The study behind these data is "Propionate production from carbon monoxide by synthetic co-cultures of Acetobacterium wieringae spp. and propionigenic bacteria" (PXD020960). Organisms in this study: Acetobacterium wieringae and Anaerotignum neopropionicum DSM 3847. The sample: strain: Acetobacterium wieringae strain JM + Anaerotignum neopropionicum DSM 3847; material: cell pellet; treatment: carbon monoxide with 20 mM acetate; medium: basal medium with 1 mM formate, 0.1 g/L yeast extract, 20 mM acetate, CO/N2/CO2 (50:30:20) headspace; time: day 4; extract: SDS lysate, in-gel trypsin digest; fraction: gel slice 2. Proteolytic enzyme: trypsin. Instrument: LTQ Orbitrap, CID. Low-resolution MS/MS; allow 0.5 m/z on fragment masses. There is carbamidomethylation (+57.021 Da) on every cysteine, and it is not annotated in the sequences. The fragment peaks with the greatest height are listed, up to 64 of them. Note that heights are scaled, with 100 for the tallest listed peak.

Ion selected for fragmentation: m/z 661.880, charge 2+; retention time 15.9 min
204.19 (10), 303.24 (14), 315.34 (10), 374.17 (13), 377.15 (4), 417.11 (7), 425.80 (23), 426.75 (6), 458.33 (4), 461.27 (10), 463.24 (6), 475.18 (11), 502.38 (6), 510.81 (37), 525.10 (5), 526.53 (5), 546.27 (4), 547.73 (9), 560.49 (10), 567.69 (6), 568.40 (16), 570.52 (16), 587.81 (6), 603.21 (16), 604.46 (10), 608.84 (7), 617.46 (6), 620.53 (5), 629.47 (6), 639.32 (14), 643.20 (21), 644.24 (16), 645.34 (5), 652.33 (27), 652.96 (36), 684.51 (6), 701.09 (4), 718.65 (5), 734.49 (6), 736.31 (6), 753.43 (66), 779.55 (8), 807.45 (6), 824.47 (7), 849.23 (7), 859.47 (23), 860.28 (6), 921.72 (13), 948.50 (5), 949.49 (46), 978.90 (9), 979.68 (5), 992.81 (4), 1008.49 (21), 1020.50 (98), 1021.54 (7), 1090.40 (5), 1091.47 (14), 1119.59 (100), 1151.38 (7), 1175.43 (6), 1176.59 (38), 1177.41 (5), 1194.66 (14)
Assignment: SARPNINPVAVGK (confident)
Mods: none
Calculated monoisotopic mass: 1321.7466 Da
Observed mass: 1321.745 Da
Stretches of unproven order: S1-R3, P4-I6
Assigned peaks:
204.19 10 y2
303.24 14 y3
315.34 10 b3
374.17 13 y4
377.15 4 unknown
417.11 7 unknown
425.80 23 b8^2+
426.75 6 unknown
458.33 4 unknown
461.27 10 unknown
463.24 6 unknown
475.18 11 unknown
502.38 6 unknown
510.81 37 b10^2+
525.10 5 unknown
526.53 5 unknown
546.27 4 unknown
547.73 9 unknown
560.49 10 b11^2+
567.69 6 unknown
568.40 16 unknown
570.52 16 y6
587.81 6 unknown
603.21 16 unknown
604.46 10 unknown
608.84 7 unknown
617.46 6 unknown
620.53 5 unknown
629.47 6 unknown
639.32 14 b6
643.20 21 unknown
644.24 16 unknown
645.34 5 unknown
652.33 27 unknown
652.96 36 parent-18^2+
684.51 6 y7
701.09 4 unknown
718.65 5 unknown
734.49 6 unknown
736.31 6 b7-17
753.43 66 b7
779.55 8 unknown
807.45 6 unknown
824.47 7 unknown
849.23 7 unknown
859.47 23 unknown
860.28 6 unknown
921.72 13 unknown
948.50 5 unknown
949.49 46 b9
978.90 9 unknown
979.68 5 unknown
992.81 4 unknown
1008.49 21 y10
1020.50 98 b10
1021.54 7 b10 isotope
1090.40 5 unknown
1091.47 14 unknown
1119.59 100 b11
1151.38 7 unknown
1175.43 6 unknown
1176.59 38 b12
1177.41 5 b12 isotope
1194.66 14 unknown